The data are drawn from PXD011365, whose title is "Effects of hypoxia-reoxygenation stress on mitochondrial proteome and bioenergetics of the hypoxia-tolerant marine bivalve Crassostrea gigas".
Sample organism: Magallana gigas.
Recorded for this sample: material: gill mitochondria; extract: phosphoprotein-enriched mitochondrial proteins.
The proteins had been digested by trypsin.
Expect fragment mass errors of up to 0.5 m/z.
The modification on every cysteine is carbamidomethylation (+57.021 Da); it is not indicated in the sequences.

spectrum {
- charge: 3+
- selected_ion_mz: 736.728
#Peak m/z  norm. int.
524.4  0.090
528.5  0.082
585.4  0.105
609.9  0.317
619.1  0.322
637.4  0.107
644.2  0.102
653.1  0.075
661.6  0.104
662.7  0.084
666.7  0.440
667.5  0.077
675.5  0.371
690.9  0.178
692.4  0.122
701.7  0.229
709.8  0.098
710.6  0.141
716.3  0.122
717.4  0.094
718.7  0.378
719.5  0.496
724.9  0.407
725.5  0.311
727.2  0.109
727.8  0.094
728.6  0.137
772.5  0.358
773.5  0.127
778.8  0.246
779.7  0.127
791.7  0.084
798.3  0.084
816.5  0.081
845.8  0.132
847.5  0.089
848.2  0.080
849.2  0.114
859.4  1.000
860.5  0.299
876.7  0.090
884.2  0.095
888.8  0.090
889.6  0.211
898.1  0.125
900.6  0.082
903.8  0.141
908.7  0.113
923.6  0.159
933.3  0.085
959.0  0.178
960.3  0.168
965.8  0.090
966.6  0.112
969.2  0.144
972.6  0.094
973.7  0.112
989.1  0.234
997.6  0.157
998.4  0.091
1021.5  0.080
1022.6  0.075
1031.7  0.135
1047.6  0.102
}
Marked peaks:
mz,ion
609.9,b_11-H2O 2+
619.1,b_11 2+
666.7,b_12-H2O 2+
675.5,y_6
718.7,b_13 2+
772.5,y_7
773.5,y_7 iso1
859.4,y_8
860.5,y_8 iso1
969.2,y_17 2+
972.6,y_9
1021.5,b_9
1031.7,b_19 2+
Top hit: DGVLICHLLNTLSPNSVDLK
Certainty: 90%
Mods: only the fixed ones | Theoretical neutral mass: 2207.1620 Da | Bond coverage: 7 of 19 | Neutral mass: 2207.162 Da | Stretches of unproven order: D1-V3, L4-L9, N10-T11, N15-L19